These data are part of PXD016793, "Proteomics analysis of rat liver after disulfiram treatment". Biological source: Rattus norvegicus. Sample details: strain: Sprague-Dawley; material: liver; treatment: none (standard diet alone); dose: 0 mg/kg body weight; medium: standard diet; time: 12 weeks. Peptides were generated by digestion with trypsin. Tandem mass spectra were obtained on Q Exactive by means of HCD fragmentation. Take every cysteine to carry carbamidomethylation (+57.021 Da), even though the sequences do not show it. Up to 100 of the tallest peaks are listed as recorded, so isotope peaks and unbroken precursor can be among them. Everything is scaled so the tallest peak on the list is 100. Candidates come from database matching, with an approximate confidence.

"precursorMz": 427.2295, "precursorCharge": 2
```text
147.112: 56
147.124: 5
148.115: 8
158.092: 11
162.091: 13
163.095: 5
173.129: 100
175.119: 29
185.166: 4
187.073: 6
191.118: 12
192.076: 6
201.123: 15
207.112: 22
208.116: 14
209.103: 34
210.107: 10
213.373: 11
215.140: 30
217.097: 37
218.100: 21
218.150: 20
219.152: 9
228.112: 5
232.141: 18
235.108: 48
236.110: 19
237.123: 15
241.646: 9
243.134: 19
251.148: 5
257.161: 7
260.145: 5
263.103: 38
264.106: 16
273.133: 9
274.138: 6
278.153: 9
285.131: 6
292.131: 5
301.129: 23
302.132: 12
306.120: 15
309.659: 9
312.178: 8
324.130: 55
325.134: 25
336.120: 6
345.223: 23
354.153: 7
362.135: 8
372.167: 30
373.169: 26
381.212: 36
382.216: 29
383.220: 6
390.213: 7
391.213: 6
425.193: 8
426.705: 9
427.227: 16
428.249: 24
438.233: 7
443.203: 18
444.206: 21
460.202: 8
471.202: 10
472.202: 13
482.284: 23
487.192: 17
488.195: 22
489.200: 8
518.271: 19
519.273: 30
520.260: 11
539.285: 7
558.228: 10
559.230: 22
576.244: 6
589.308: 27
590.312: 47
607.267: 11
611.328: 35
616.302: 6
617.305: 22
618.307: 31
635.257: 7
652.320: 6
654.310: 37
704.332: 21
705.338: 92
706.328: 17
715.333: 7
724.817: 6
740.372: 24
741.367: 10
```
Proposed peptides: {"LEEHLGR": 0.90}
Modifications: none
Monoisotopic mass: 852.4454 Da
Matched intensity: 14%
Backbone bonds with an ion: 6 of 6
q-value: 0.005
Protein: Coronin-1B (Coro1b, O89046)
Residues: 472-478
Observed mass: 852.444 Da
Annotation: 158.092 -> y1-NH3 | 175.119 -> y1 | 215.140 -> a2 | 232.141 -> y2 | 241.646 -> y4(2+) | 243.134 -> b2 | 345.223 -> y3 | 427.227 -> parent(2+) | 482.284 -> y4 | 611.328 -> y5 | 740.372 -> y6
Looks chimeric with: FDAHYAK, charge 2, m/z 426.21; its peaks: 147.112 -> y1 | 218.150 -> y2 | 263.103 -> b2 | 381.212 -> y3 | 471.202 -> b4 | 518.271 -> y4 | 589.308 -> y5